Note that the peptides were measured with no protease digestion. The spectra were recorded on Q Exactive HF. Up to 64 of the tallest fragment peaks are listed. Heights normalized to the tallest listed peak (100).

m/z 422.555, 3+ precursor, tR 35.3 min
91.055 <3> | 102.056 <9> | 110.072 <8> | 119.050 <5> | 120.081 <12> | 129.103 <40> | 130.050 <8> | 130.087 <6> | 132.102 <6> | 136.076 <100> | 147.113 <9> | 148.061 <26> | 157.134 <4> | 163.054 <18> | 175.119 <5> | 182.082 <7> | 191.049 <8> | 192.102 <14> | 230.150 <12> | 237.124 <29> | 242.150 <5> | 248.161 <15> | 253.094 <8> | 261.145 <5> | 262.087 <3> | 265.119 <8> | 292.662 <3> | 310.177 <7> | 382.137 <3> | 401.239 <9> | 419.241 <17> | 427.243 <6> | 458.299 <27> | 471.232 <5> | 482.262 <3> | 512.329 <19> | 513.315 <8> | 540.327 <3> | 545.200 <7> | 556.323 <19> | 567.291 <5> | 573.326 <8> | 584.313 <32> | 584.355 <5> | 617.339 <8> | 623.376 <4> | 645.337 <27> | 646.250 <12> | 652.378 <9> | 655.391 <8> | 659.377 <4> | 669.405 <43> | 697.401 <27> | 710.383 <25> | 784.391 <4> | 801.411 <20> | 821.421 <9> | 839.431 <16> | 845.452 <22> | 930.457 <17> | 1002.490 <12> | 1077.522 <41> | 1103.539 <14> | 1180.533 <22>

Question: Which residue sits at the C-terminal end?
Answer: Tyrosine, symbol Y.

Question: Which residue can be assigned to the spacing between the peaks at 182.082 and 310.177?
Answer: Taking the difference yields 128.095, in agreement with lysine (K), residue mass 128.095.

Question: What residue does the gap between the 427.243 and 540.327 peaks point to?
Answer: Taking the difference yields 113.084, in agreement with leucine or isoleucine (L/I), residue mass 113.084.

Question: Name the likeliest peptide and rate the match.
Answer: AQRALDEATKY (confidence 99%)

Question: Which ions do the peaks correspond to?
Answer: 102.06 Imm-E | 136.08 Imm-Y | 182.08 y1 | 310.18 y2 | 427.24 b4 | 482.26 y4 | 512.33 a5 | 540.33 b5 | 784.39 b7
Probable co-eluting peptide: SCAAGRPAL, 2+, precursor 423.22. Ions: 132.10 y1 | 191.05 b2 | 262.09 b3 | 513.32 y5 | 584.36 y6 | 655.39 y7